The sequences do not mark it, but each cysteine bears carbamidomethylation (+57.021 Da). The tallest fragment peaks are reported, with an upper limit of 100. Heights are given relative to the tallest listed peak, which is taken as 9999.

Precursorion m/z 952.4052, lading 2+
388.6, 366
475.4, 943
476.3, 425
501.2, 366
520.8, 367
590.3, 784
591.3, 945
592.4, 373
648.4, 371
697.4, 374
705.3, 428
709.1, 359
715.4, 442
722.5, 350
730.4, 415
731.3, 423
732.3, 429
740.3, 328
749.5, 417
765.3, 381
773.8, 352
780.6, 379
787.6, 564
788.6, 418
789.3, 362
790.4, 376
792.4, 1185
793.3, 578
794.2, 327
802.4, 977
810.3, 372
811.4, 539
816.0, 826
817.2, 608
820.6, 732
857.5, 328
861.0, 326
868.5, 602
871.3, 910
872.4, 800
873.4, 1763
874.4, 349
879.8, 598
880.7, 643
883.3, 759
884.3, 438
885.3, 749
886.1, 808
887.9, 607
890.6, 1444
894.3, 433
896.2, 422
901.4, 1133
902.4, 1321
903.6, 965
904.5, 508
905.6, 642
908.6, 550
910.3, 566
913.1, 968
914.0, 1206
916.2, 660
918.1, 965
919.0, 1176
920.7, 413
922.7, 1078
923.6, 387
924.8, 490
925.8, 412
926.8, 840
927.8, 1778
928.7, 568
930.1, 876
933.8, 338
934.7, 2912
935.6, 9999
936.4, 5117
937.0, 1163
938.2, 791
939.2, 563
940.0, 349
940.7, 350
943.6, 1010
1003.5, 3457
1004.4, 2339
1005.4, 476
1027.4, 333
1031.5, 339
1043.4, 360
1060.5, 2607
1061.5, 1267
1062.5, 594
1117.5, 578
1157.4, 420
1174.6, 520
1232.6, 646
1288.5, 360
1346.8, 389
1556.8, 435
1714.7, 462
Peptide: unidentified

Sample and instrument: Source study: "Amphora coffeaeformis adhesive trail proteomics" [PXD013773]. Taxonomy: Amphora coffeiformis. Adhesive isolated, solubilized with hydroxylamine, Superdex gel filtration for HMW component, optional anhydrous HF deglycosylation; SDS-PAGE, lanes cut into 4-10 slices, in-gel trypsin digestion; nanoLC-MS/MS on LTQ Orbitrap (180 min) or Impact HD QTOF (60 min). The sample: material: adhesive trail material. The peptides come from proteins digested with trypsin. Fragmentation | CID. MS2 resolution: low (0.5 m/z tolerance).